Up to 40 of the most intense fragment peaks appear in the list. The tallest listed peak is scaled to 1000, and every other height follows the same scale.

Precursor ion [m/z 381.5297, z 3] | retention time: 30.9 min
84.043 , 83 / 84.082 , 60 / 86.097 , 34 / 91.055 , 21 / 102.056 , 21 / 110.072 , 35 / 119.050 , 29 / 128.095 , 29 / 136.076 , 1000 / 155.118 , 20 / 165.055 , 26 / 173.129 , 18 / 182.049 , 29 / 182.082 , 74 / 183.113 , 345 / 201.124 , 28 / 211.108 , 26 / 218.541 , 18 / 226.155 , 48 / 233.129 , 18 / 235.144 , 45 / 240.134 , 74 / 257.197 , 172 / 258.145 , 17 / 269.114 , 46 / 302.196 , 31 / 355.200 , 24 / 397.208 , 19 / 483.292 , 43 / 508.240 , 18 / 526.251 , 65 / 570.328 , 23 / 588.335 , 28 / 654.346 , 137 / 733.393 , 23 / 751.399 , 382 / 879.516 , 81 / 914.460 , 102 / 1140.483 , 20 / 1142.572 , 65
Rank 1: EVYPKEKSY
Chance of being right: 99%
Modified residues: none
Precursor error: +1.5 ppm
From protein: Zinc finger protein 189 (ZNF189, O75820)
Organism: Homo sapiens
Neutral mass: 1141.567 Da
Stretches of unproven order: E1-V2
Interpreted peaks:
mz,ion
84.082,Imm-K-NH3
102.056,a1
136.076,Imm-Y
182.082,y1
201.124,a2
211.108,b2-H2O
226.155,internal-PK
240.134,internal-KE-H2O
258.145,internal-KE
269.114,y2
355.200,internal-PKE
397.208,y3
483.292,internal-PKEK
508.240,y4-H2O
526.251,y4
570.328,internal-PKEKS
654.346,y5
733.393,y6-H2O
751.399,y6
914.460,y7
1142.572,prec

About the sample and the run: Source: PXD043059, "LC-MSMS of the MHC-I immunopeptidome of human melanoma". The sample comes from Homo sapiens. Tissue or cell lysis in CHAPS buffer, MHC I immunoprecipitation with W6/32 antibody beads, acid elution, C18 stage-tip peptide isolation; nanoLC-MS/MS on Orbitrap (Q Exactive HF / HF-X), positive mode, data-dependent acquisition. Conditions of this sample: extract: MHC class I immunoprecipitated peptides. Protease digestion: not performed.